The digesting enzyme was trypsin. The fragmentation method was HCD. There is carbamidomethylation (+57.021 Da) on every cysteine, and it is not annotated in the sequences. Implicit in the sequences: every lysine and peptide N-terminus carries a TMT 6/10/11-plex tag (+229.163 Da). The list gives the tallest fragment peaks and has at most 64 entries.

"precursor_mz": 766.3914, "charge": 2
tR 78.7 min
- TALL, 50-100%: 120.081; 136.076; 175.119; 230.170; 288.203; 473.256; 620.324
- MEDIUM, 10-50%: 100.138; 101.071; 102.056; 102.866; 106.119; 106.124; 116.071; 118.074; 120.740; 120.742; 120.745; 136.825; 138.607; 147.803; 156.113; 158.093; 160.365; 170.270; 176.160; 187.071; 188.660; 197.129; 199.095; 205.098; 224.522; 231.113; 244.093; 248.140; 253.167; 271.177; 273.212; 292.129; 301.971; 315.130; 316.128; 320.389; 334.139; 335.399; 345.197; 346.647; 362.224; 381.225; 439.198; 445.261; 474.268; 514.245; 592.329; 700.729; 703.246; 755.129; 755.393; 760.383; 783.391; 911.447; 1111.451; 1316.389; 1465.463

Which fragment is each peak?
136.076: imm. Y
175.119: y1
288.203: y2
473.256: b2
120.081: imm. F
620.324: b3
230.170: intact tag
345.197: b1
592.329: a3
271.177: y2-NH3
445.261: a2
755.393: a4
439.198: int(QFY)
158.093: y1-NH3
783.391: b4
334.139: int(FGE)
187.071: int(GE)
292.129: int(YQ)
316.128: int(FGE-H2O)
911.447: b5
474.268: y4
205.098: int(FG)
101.071: imm. Q
102.056: imm. E

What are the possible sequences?
DQFYQFGEIR
How sure: confident
Also possible: none in contention

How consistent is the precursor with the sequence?
From the calculated m/z, 766.3908, an error of +0.8 ppm follows.

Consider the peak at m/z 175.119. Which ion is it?
Ion y1 is the peak at m/z 175.119: the last residue (R), charge 1+.

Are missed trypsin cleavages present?
There are none.

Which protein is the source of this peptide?
Pre-mRNA-splicing factor RBM22 (Dmel\CG14641, Q95RB1), residues 250 to 259.